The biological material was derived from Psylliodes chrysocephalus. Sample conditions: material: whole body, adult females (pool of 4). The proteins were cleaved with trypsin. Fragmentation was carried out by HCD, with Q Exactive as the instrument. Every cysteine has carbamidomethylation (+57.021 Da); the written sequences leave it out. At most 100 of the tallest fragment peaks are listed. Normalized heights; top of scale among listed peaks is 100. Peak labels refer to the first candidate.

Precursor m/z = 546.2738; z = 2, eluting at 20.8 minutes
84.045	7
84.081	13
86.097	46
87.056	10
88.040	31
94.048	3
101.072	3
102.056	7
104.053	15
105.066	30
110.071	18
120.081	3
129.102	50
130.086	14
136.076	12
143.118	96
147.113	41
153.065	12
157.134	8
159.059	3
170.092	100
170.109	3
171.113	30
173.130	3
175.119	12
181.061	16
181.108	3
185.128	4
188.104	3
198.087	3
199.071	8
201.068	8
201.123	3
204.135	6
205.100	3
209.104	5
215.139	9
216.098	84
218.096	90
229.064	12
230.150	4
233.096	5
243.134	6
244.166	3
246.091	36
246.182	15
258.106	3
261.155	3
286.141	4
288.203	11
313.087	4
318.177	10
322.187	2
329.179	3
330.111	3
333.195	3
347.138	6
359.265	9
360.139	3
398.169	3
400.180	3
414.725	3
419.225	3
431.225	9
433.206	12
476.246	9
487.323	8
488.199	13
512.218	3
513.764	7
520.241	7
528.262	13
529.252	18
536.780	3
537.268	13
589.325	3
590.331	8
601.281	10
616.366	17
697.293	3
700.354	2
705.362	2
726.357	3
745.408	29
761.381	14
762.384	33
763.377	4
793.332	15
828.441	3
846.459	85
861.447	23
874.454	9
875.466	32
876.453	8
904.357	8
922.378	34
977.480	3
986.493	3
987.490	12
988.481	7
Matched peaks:
m/z 147.113: y1
m/z 246.182: y2
m/z 359.265: y3
m/z 487.323: y4
m/z 244.166: y4++
m/z 616.366: y5
m/z 745.408: y6
m/z 846.459: y7
m/z 246.091: b2
m/z 347.138: b3
m/z 129.102: y1-H2O
m/z 130.086: y1-NH3
m/z 828.441: y7-H2O
m/z 414.725: y7-H2O++
m/z 229.064: b2-NH3
m/z 330.111: b3-NH3
m/z 87.056: a1
m/z 218.096: a2
m/z 537.268: parent-H2O++
m/z 360.139: int TEE
m/z 488.199: int TEEQ
m/z 84.045: imm(E-H2O)
m/z 84.081: imm(K-NH3)
m/z 86.097: imm(L/I)
m/z 101.072: imm(Q)
m/z 102.056: imm(E)
m/z 104.053: imm(M)
Peptide matches:
1. NMTEEQIVK (99%)
Modifications: none; Elemental formula: C45H78N12O17S; Theoretical neutral mass: 1090.5329 Da; Error: +0.2 ppm; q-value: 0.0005; Protein: Sorbitol dehydrogenase (PSYICH_LOCUS7448, A0A9P0CUC1); Residues: 225-233